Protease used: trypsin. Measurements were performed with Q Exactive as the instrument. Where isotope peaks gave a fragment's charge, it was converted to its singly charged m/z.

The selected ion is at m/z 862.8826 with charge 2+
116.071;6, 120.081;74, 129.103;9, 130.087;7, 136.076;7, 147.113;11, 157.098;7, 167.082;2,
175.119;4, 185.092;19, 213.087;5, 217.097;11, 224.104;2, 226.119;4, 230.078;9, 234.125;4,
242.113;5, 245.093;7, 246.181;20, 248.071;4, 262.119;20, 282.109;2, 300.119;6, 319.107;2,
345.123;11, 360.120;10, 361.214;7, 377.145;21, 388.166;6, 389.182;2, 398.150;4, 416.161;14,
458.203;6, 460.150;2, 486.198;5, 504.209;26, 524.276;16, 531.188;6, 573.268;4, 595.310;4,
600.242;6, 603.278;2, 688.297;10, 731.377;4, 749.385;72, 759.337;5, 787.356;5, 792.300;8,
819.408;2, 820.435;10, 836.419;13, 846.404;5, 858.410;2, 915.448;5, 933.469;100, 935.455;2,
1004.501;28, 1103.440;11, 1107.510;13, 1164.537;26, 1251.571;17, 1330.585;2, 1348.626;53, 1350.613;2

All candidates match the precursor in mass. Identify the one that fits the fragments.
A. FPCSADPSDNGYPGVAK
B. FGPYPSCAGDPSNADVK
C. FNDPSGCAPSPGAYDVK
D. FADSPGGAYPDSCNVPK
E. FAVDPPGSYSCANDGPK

Candidate C, FNDPSGCAPSPGAYDVK. The b and y ion matches total 1 for A, 3 for B, 16 for C, 1 for D and 1 for E.

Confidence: secure, 99%
Explained peaks: 933.469: y9+, 120.081: imm. F, 749.385: y7+, 1348.626: y14+, 1004.501: y10+, 504.209: int PGAYD, 1164.537: y12+, 377.145: b3+, 246.181: y2+, 262.119: b2+, 185.092: int PS, 1251.571: y13+, 524.276: y4+, 416.161: int PSGCA, 1107.510: y11+, 836.419: y8+, 147.113: y1+, 345.123: int PSGC, 360.120: b3-NH3+, 129.103: y1-H2O+, 230.078: int ND, 792.300: b8+, 245.093: b2-NH3+, 361.214: y3+, 136.076: imm. Y, 157.098: int PS-CO, 130.087: y1-NH3+, 600.242: b6-H2O+, 300.119: int DPS, 915.448: y9-H2O+, 242.113: int PSG, 213.087: int DP, 248.071: int SGC, 226.119: int PGA, 595.310: y5+, 573.268: int PSPGAY, 234.125: a2+, 731.377: y7-H2O+, 603.278: int PGAYDV, 389.182: int PGAY, 167.082: int PS-H2O, 224.104: int PSG-H2O, 319.107: int SGCA, 282.109: int DPS-H2O